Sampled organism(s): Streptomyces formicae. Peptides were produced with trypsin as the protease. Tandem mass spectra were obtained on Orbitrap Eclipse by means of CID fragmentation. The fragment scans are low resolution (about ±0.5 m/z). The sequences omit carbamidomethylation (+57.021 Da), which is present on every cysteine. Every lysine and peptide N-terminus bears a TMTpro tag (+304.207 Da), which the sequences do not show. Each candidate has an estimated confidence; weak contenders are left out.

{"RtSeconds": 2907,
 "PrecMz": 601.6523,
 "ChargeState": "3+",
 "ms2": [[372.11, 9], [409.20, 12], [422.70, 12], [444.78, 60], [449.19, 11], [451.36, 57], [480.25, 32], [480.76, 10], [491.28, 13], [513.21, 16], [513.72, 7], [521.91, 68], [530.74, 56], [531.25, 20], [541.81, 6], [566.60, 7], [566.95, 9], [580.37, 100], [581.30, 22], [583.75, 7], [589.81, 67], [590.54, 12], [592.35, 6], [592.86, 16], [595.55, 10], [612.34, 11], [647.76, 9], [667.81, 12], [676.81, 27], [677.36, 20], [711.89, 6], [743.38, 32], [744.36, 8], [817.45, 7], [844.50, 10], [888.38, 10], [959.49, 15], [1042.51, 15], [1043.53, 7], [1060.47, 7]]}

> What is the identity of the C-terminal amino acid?
K = lysine.

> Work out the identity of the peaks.
580.37 y2, 521.91 b8-H2O++, 444.78 b6++, 451.36 y1, 530.74 b8++, 743.38 y3, 480.25 b7++, 676.81 b10++, 581.30 y2 isotope, 1042.51 b8-H2O, 959.49 b7, 491.28 b2, 422.70 y4++, 667.81 b10-H2O++, 409.20 b5++, 612.34 b9++, 888.38 b6, 844.50 y4, 744.36 y3 isotope, 817.45 b5, 1060.47 b8, 541.81 y7-H2O++

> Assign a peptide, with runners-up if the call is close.
ADPDNAATYEK (0.99)